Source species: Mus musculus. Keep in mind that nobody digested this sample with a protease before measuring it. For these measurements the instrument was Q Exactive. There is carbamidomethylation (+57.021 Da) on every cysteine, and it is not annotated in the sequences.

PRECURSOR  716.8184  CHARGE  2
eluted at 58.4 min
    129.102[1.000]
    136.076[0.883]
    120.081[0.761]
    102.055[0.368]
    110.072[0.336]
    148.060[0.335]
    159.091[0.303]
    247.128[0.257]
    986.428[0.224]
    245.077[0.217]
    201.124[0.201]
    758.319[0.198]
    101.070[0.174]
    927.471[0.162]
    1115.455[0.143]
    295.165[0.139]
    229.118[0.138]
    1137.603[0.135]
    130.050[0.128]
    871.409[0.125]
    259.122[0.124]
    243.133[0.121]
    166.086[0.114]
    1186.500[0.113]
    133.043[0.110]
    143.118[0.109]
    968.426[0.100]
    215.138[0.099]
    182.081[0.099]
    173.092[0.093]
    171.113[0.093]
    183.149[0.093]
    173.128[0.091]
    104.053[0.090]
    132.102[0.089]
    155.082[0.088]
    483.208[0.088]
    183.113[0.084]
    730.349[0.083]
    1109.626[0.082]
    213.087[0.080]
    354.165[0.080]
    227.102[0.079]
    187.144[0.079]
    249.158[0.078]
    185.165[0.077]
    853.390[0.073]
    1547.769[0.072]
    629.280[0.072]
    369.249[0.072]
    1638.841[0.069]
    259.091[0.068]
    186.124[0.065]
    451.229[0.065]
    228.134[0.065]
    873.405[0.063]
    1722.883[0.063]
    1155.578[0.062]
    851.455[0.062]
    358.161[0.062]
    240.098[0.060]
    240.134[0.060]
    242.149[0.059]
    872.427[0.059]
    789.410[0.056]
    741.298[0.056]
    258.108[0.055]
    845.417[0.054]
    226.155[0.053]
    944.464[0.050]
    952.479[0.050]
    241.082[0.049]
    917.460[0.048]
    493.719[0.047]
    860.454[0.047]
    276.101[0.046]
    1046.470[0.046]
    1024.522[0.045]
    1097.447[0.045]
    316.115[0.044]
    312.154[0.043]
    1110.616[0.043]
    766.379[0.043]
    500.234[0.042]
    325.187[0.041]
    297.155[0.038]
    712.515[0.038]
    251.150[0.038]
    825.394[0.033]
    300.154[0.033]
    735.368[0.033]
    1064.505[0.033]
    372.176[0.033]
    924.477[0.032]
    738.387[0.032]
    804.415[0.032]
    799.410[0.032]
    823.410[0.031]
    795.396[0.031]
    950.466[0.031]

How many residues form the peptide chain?
12 residues in total.

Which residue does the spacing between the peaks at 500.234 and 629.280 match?
The spacing comes out at 129.046. That corresponds to glutamate (E), residue mass 129.043.

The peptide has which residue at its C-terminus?
Glutamate (E)

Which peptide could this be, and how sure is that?
QELEEELDEAVE
Est. probability: 0.99

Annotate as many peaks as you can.
mz,ion
102.055,imm E
148.060,y1
247.128,y2
986.428,b8
758.319,b6
101.070,a1
229.118,y2-H2O
130.050,y1-H2O
871.409,b7
1186.500,b10
968.426,b8-H2O
483.208,b4-NH3
354.165,b3-NH3
853.390,b7-H2O
629.280,b5
358.161,int(ELD)
240.098,b2-H2O
741.298,b6-NH3
258.108,b2
241.082,b2-NH3
316.115,int(DEA)
500.234,b4
300.154,y3-H2O
372.176,int(ELE)

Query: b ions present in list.
b2, b4, b5, b6, b7, b8 and b10.

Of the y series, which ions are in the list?
y1 and y2.

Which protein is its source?
Neuroendocrine convertase 2 (Pcsk2, P21661), residues 616 to 627.